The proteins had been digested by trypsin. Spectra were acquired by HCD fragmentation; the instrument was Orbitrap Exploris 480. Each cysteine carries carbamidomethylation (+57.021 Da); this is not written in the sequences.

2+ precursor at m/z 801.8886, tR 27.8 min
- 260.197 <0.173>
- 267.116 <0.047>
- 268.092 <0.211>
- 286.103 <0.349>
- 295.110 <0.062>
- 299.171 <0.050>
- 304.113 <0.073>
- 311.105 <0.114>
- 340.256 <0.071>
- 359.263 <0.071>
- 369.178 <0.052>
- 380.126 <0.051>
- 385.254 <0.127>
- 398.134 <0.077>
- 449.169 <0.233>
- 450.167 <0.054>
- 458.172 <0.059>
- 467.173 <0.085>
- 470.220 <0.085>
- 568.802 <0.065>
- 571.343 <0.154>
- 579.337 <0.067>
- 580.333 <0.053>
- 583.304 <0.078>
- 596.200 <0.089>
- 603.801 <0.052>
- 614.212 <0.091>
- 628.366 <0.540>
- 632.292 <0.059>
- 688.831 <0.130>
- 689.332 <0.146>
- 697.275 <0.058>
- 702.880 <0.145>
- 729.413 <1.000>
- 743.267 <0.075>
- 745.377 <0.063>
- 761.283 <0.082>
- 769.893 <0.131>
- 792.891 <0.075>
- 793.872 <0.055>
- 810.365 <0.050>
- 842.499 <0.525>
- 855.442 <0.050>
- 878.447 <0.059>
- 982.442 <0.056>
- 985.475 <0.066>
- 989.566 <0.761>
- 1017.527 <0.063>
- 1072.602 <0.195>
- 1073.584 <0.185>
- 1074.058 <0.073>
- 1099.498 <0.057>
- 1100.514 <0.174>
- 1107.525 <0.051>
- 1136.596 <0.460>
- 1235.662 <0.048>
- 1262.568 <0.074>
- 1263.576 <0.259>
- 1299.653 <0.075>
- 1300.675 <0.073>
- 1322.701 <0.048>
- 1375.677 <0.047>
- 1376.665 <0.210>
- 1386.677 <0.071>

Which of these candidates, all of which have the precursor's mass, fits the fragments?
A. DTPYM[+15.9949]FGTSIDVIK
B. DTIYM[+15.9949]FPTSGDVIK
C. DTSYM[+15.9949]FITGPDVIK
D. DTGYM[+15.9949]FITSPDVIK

C, sequence DTSYM[+15.9949]FITGPDVIK.

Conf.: 99%
Peak assignments: 260.197 [y2]; 267.116 [internal M[+15.9949]F-CO]; 286.103 [b3-H2O]; 295.110 [internal M[+15.9949]F]; 304.113 [b3]; 311.105 [internal YM[+15.9949]]; 359.263 [y3]; 369.178 [internal GPDV]; 380.126 [internal SYM[+15.9949]-H2O]; 398.134 [internal SYM[+15.9949]]; 449.169 [b4-H2O]; 458.172 [internal YM[+15.9949]F]; 467.173 [b4]; 568.802 [y10²⁺]; 571.343 [y5]; 596.200 [b5-H2O]; 614.212 [b5]; 628.366 [y6]; 729.413 [y7]; 743.267 [b6-H2O]; 761.283 [b6]; 769.893 [parent-CH4SO²⁺]; 792.891 [parent-H2O²⁺]; 810.365 [b7-CH4SO]; 842.499 [y8]; 989.566 [y9]; 1072.602 [y10-CH4SO]; 1136.596 [y10]; 1235.662 [y11-CH4SO]; 1299.653 [y11]; 1322.701 [y12-CH4SO]; 1386.677 [y12]
Probably mixed in: ILLYDEFEGHPLR [z=2] - 340.256 [b3]; 385.254 [y3]; 579.337 [y5]; 855.442 [y7]